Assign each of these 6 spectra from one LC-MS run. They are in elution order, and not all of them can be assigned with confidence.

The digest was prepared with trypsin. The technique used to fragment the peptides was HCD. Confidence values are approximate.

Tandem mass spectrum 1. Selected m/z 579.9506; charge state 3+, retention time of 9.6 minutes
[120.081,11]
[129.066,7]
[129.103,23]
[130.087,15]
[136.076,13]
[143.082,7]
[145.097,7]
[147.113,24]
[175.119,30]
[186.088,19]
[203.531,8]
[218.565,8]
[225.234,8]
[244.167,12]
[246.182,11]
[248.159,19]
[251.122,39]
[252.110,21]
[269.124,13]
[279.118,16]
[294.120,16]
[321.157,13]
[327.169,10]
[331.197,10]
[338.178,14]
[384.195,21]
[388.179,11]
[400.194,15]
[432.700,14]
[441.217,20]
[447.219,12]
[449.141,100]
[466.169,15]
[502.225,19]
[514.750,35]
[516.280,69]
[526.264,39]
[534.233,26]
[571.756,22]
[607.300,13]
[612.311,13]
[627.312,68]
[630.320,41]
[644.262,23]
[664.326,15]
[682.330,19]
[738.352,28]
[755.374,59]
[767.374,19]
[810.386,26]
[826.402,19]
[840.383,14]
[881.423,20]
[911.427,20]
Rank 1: ENRPQGQTAQTSTYR at M+1
Estimated confidence: firm
Explained intensity: 34%; Bonds covered: 9 of 14; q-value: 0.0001; Order not shown by the fragments: E1-R3, P4-G6, S12-T13
Annotation: imm. Y = 136.076, y1+ = 175.119, y2-NH3+ = 321.157, y2+ = 338.178, b3+ = 400.194, b8-H2O++ = 447.219, y4+ = 526.264, b5-H2O+ = 607.300, y5+ = 627.312, b6-H2O+ = 664.326, b6+ = 682.330, y6-NH3+ = 738.352, y6+ = 755.374, b7+ = 810.386, y7+ = 826.402, b8+ = 911.427

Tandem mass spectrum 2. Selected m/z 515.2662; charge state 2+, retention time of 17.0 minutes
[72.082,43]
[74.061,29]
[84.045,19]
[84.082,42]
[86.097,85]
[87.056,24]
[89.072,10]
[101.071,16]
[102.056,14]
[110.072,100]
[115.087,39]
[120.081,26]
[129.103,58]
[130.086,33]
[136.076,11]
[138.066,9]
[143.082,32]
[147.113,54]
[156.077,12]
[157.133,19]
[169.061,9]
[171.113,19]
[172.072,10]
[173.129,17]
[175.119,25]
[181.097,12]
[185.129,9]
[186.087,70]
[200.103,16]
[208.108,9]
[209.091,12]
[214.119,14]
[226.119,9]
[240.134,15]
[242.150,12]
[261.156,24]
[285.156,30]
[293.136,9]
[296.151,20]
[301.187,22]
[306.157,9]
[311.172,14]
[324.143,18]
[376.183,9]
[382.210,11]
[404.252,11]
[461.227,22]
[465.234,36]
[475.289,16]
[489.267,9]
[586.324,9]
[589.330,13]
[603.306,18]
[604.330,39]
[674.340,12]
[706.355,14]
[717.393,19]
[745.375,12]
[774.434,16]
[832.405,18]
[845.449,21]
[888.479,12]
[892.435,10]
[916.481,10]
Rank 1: ANVAAAAPAHH
Estimated confidence: firm
Explained intensity: 31%; Bonds covered: 7 of 10; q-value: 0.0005; Order not shown by the fragments: A1-N2, P8-A9
Annotation: imm. V = 72.082, imm. N = 87.056, imm. H = 110.072, y1-H2O+ = 138.066, y1+ = 156.077, b2-NH3+ = 169.061, b2+ = 186.087, AAA internal = 214.119, AAP internal = 240.134, VAA internal = 242.150, b3+ = 285.156, y2+ = 293.136, PAH internal = 306.157, AAAP internal = 311.172, y4+ = 461.227, y6+ = 603.306, y7+ = 674.340, y8+ = 745.375

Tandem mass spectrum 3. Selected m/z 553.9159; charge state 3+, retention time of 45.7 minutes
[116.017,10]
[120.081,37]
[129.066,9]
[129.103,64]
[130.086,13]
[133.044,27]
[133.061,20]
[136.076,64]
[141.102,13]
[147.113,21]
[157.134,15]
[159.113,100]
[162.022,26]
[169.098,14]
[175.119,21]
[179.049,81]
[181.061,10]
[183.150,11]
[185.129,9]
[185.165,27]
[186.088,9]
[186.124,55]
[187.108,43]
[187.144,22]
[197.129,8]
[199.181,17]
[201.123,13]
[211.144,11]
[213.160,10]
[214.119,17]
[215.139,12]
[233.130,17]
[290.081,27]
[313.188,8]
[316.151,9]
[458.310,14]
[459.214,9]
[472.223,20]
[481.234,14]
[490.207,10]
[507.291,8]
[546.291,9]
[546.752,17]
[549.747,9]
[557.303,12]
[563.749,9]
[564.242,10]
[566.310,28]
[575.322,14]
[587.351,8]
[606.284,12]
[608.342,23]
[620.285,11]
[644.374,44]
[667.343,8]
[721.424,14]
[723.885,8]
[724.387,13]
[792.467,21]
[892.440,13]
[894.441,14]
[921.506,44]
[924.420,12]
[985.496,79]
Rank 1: IPYPHDHTMFLEC(cam)
Estimated confidence: fair
Annotation: imm. F = 120.081, imm. C(cam) = 133.044, imm. Y = 136.076, y1+ = 179.049, a2+ = 183.150, b2+ = 211.144, y2-H2O+ = 290.081, b8-H2O++ = 472.223, b8++ = 481.234, b9++ = 546.752, b10++ = 620.285

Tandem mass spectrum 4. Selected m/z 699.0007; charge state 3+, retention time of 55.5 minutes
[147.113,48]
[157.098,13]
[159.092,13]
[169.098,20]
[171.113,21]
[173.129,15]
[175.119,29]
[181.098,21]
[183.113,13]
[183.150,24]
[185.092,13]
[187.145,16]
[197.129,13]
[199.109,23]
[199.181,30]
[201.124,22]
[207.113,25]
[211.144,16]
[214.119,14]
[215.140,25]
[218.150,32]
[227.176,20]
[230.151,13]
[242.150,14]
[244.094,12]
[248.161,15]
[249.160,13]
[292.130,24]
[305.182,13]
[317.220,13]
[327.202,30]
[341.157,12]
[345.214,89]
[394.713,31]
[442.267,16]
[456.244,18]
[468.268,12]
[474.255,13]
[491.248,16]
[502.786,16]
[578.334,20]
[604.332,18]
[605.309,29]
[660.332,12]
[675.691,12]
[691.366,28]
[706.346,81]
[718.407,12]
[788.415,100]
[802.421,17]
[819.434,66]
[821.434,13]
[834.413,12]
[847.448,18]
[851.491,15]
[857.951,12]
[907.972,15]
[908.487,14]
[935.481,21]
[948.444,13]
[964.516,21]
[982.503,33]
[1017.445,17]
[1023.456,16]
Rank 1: AAAANLDMGSDAAFPSLADASK at M+1
Estimated confidence: good
Explained intensity: 20%; Bonds covered: 8 of 21; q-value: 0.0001; Order not shown by the fragments: A4-A13, A18-D19, A20-S21
Annotation: y1+ = 147.113, b3+ = 214.119, y3+ = 305.182, y8++ = 394.713, y5+ = 491.248, y6+ = 604.332, y7+ = 691.366, y8+ = 788.415, y9+ = 935.481

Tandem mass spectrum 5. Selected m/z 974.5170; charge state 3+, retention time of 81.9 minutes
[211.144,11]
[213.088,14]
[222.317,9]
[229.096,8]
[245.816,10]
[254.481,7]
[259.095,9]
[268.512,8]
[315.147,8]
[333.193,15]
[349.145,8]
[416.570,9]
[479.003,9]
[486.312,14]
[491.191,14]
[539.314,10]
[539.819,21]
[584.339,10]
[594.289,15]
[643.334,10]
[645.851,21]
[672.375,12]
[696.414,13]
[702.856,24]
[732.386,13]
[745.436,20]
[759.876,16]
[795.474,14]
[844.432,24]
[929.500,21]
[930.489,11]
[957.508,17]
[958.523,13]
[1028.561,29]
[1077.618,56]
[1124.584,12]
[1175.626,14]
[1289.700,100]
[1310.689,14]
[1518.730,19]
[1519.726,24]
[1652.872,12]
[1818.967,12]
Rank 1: KPIFWQEVFDNNIPDPNAVIHIWK at M+1
Estimated confidence: firm
Explained intensity: 65%; Bonds covered: 12 of 23; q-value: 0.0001; Order not shown by the fragments: K1-F4, Q6-E7, D10-N11, P14-D15, P16-A18, I20-I22, W23-K24
Annotation: PI internal = 211.144, PD internal = 213.088, NN internal = 229.096, WQ internal = 315.147, y2+ = 333.193, b4+ = 486.312, FDNN internal = 491.191, y9++ = 539.314, y9++ M+1 = 539.819, PDPNAV internal = 594.289, b5+ = 672.375, y5+ = 696.414, b11++ = 702.856, b12++ = 759.876, y6+ = 795.474, b7+ = 929.500, b8+ = 1028.561, y9+ = 1077.618, b9+ = 1175.626, y11+ = 1289.700, b12+ = 1518.730, b12+ M+1 = 1519.726

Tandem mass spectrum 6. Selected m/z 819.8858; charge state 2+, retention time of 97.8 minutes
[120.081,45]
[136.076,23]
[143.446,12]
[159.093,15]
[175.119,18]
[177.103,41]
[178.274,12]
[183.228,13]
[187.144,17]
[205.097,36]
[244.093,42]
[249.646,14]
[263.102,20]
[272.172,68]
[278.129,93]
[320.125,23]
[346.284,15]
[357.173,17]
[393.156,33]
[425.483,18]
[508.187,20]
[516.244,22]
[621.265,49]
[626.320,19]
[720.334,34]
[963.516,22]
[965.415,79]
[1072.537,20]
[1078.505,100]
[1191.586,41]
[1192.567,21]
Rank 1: GFDQLLNMVLDDCR
Estimated confidence: firm
Explained intensity: 67%; Bonds covered: 11 of 13; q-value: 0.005; Order not shown by the fragments: G1-F2, N7-M8
Annotation: imm. F = 120.081, y1+ = 175.119, a2+ = 177.103, b2+ = 205.097, DQ internal = 244.093, FD internal = 263.102, y2+ = 278.129, b3+ = 320.125, y3+ = 393.156, y4+ = 508.187, y5+ = 621.265, y6+ = 720.334, y8+ = 965.415, y9+ = 1078.505, y10+ = 1191.586